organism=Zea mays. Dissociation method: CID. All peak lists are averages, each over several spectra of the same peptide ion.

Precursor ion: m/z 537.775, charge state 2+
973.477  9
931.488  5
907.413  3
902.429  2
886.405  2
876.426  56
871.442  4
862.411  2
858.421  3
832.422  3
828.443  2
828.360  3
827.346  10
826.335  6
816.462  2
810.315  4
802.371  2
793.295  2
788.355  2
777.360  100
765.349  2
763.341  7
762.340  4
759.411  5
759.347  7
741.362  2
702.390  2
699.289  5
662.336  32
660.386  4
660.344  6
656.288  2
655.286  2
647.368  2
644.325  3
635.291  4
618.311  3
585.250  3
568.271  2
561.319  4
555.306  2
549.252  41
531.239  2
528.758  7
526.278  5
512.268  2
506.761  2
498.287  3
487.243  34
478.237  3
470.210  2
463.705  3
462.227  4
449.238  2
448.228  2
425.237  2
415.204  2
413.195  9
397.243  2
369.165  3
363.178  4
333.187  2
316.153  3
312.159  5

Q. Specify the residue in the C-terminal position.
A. Arginine (R).

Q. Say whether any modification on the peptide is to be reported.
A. None to report.

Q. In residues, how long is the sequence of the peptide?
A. It contains 10 residues.

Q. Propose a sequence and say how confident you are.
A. TPVDLSEASR
Probability: 0.99

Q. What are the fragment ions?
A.
316.153,y3-NH3
333.187,y3
413.195,b4
425.237,internal PVDL
462.227,y4
478.237,y9-H2O++
487.243,y9++
498.287,a5
512.268,internal PVDLS
526.278,b5
528.758,precursor-H2O++
531.239,y5-H2O
549.252,y5
644.325,y6-H2O
662.336,y6
759.347,y7-H2O
777.360,y7
858.421,y8-H2O
876.426,y8
973.477,y9

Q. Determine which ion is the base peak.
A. The annotation at m/z 777.360 is y7, which stands for the last 7 residues (DLSEASR), charge 1+.

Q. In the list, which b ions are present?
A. b4 and b5.

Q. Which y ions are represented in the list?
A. y3, y4, y5, y6, y7, y8 and y9.